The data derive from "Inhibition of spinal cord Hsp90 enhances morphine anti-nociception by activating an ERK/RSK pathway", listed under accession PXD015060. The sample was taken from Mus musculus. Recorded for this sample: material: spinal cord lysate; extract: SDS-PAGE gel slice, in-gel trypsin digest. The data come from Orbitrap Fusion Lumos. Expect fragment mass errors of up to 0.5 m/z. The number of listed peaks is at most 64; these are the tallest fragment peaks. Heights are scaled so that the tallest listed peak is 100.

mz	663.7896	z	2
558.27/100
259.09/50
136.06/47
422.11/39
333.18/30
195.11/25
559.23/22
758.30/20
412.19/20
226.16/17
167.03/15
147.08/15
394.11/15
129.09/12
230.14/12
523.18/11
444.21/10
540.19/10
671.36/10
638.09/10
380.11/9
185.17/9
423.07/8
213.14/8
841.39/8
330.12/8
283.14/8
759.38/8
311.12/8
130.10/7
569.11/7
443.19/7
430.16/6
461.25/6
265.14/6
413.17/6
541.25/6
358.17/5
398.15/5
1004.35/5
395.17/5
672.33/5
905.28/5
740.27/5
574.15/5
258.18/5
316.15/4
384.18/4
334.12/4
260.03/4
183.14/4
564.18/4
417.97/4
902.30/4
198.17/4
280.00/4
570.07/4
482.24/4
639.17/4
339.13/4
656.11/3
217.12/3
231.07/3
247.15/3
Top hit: (-17.03)-QM(+15.99)YM(+15.99)SLPQGEK [99%]
Elemental formula: C56H87N13O20S2; Taxon: Mus musculus
What each peak is:
ion	m/z
y1-H2O	129.09
Y immonium	136.06
y1	147.08
y2-H2O	258.18
b2	259.09
y3-NH3	316.15
y3	333.18
a3	394.11
b3	422.11
b3 iso1	423.07
y4-H2O	443.19
y4-NH3 or y8-H2O 2+	444.21
y4	461.25
y5-H2O	540.19
y5	558.27
y5 iso1	559.23
b4	569.11
b5-H2O	638.09
b5	656.11
y6	671.36
y6 iso1	672.33
y7	758.30
y7 iso1	759.38